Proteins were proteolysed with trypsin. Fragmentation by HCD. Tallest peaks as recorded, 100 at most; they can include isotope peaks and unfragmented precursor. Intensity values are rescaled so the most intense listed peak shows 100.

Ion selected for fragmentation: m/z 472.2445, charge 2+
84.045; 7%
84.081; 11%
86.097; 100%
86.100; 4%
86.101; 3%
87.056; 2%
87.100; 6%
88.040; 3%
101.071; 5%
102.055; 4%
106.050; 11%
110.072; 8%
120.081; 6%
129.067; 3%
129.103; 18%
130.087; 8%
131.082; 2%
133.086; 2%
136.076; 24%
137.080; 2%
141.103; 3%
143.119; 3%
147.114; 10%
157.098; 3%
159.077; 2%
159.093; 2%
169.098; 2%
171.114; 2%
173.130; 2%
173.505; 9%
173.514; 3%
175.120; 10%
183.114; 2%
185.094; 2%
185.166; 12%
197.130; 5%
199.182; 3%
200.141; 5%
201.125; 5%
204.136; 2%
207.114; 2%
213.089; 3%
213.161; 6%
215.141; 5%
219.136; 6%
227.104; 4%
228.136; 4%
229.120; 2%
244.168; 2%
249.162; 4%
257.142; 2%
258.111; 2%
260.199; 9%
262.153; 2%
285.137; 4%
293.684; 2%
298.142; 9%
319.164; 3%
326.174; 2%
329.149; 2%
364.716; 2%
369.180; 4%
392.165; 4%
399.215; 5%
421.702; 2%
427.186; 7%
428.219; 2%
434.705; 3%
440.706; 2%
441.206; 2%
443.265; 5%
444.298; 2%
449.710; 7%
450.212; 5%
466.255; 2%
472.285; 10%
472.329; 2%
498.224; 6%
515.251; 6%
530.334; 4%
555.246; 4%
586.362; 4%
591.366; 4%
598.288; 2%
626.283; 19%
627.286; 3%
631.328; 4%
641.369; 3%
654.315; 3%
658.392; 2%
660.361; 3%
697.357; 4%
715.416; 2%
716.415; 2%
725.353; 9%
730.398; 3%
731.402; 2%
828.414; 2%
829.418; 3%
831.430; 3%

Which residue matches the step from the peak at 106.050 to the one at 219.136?
Spacing 113.086 -> leucine or isoleucine (L/I), residue mass 113.084.

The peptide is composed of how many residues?
Number of residues: 9.

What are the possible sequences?
APEAEQVLS 99%

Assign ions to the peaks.
- 84.045: imm(E-H2O)
- 86.097: imm(L/I)
- 88.040: y1-H2O
- 101.071: imm(Q)
- 102.055: imm(E)
- 106.050: y1
- 141.103: a2
- 169.098: b2
- 201.125: y2-H2O
- 219.136: y2
- 298.142: b3
- 329.149: int. AEQ
- 369.180: b4
- 427.186: int. PEAE
- 428.219: int. AEQV
- 498.224: b5
- 555.246: int. PEAEQ
- 598.288: a6
- 626.283: b6
- 627.286: b6 isotope
- 654.315: int. PEAEQV
- 697.357: a7
- 725.353: b7

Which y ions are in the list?
y1 and y2.

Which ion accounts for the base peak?
For m/z 86.097, the assignment is imm(L/I): the immonium ion of leucine or isoleucine.